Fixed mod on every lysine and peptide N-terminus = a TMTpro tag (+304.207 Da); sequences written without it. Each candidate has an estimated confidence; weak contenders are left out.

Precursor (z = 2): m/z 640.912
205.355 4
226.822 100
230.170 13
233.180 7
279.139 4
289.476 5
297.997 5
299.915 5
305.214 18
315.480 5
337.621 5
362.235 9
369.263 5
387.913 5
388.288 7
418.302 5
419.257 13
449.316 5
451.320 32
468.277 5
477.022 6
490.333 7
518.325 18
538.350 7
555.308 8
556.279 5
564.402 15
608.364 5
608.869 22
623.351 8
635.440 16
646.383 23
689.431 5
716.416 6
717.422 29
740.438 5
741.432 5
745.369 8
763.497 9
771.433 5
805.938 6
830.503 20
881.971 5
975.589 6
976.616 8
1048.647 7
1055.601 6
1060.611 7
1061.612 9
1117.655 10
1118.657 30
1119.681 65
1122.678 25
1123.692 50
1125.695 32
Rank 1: GGVQALK (firm, 99%)
Mods: only the fixed ones
Calculated mass: 1279.8109 Da
Matched intensity: 28%
Cleavages seen: 6 of 6
Source protein: Putative lipoprotein (Bd0020, Q6MRQ4)
Protein positions: 97-103
Taxon: Bdellovibrio bacteriovorus
Measured neutral mass: 1279.809 Da
Ion assignments: 305.214 whole tag, 362.235 b1, 419.257 b2, 451.320 y1, 490.333 a3, 518.325 b3, 564.402 y2, 635.440 y3, 646.383 b4, 717.422 b5, 763.497 y4, 830.503 b6

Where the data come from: The sample was taken from Bdellovibrio bacteriovorus HD100. enzyme=trypsin. Run on Orbitrap Fusion Lumos.